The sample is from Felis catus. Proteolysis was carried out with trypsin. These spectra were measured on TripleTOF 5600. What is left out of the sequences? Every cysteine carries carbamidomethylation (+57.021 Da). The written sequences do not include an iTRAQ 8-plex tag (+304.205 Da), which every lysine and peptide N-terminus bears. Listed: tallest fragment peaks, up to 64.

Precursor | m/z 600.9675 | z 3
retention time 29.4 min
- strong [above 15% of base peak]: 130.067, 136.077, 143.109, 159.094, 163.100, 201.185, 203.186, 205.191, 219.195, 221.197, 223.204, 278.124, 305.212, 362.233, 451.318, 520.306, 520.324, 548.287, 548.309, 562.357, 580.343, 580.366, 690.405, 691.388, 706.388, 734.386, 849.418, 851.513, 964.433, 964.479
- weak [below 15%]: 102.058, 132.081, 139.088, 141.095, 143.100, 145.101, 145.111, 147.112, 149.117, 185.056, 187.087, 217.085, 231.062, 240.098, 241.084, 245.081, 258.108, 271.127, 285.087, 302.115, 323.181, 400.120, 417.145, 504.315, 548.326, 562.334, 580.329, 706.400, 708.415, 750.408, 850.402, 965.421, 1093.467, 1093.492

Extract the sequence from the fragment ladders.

The precursor is at m/z 600.9675, its charge is 3+, and its neutral mass is 1799.881 Da.

y-ion series, C-terminus onward, starting at 19.018 (water plus a proton):
y1 451.318: +432.300 = K(+304.21)
y2 580.366: +129.048 = E
y3 708.415: +128.049 = Q
MH+ - last y ion: 1092.47 = an unassigned stretch

b series | from N-terminus | start H+ (1.007):
b1 362.233: +361.226 = G with the terminal +304.21
b2 548.309: +186.076 = W
b3 734.386: +186.077 = W
b4 849.418: +115.032 = D
b5 964.433: +115.015 = D
b6 1093.492: +129.059 = E
Beyond the last b ion, up to the whole peptide (MH+, less water): 689.39 = an unassigned stretch

GWWDDEQEK matches; calculated mass 1799.894 Da.

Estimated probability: 0.99
Annotated peaks: 451.318 y1 | 580.366 y2 | 708.415 y3 | 362.233 b1 | 548.309 b2 | 734.386 b3 | 849.418 b4 | 964.433 b5 | 1093.492 b6 | 562.357 y2-H2O | 690.405 y3-H2O | 691.388 y3-NH3 | 520.324 a2 | 706.400 a3 | 231.062 int. DD | 240.098 int. EQ-H2O | 258.108 int. EQ | 302.115 int. WD | 159.094 immonium W | 305.212 tag ion